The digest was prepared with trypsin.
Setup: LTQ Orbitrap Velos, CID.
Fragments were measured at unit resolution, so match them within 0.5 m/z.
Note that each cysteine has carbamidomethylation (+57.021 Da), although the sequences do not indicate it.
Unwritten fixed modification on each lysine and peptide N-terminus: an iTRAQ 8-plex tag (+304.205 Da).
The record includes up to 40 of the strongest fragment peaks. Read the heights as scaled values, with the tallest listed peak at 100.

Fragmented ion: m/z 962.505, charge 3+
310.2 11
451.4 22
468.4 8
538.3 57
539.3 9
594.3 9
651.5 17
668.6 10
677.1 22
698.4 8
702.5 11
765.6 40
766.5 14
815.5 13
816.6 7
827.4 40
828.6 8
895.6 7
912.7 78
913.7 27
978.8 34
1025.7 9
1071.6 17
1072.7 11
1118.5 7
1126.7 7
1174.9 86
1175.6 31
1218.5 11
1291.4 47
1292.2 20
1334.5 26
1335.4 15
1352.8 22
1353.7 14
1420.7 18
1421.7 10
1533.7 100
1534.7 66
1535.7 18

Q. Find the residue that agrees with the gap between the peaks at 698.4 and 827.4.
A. Gap of 129.0 observed, consistent with residue mass 129.0 for glutamate (E).

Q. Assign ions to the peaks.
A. 451.4 = y1+; 538.3 = y2+; 651.5 = y3+; 765.6 = y4+; 912.7 = y5+; 1025.7 = y6+; 1126.7 = y7+; 1352.8 = y9+; 677.1 = y9++; 468.4 = b1+; 698.4 = b3+; 827.4 = b4+; 1071.6 = b6+; 1420.7 = b9+; 1533.7 = b10+; 1118.5 = b16++; 1174.9 = b17++; 1218.5 = b18++; 895.6 = y5-NH3+; 978.8 = b14-H2O++; 539.3 = y2+ M+1; 766.5 = y4+ M+1; 828.6 = b4+ M+1; 913.7 = y5+ M+1; 1072.7 = b6+ M+1; 1353.7 = y9+ M+1; 1421.7 = b9+ M+1; 1534.7 = b10+ M+1

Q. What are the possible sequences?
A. YTEEPFSFDLPETLFNISK, probability 99%